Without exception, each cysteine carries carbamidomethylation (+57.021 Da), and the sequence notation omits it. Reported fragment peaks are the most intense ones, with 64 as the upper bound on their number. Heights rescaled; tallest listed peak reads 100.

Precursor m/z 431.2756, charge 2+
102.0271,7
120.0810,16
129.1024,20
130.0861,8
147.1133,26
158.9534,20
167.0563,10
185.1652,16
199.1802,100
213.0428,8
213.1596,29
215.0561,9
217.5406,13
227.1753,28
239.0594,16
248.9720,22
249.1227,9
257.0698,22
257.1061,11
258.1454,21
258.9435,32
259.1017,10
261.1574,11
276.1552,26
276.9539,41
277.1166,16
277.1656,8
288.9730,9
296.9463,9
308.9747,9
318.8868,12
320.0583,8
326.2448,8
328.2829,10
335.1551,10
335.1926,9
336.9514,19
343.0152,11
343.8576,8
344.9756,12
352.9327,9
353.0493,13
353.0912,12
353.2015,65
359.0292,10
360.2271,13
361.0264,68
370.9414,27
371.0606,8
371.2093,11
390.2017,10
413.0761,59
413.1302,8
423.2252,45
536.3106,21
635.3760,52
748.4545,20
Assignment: IIVLFEK (confidence 99%)
Modified residues: none
Calculated monoisotopic mass: 860.5371 Da
Cleavages seen: 6 of 6
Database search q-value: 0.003
Protein: Uncharacterized protein (H312_00434, A0A059F4Y8)
Species: Anncaliia algerae
Precursor neutral mass: 860.537 Da
Order not fixed by the main ion series: none
Fragment annotation:
120.0810 immonium F
129.1024 y1-H2O
130.0861 y1-NH3
147.1133 y1
199.1802 a2
227.1753 b2
258.1454 y2-H2O
276.1552 y2
326.2448 b3
360.2271 internal VLF
390.2017 internal LFE
423.2252 y3
536.3106 y4
635.3760 y5
748.4545 y6

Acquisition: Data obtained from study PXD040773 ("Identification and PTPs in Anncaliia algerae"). Organism of origin: Anncaliia algerae. Sample conditions: material: purified polar tubes from germinated spores; extract: 2.5% SDS extract. Proteolysis was carried out with trypsin. MS instrument: Q Exactive HF | fragmentation: HCD.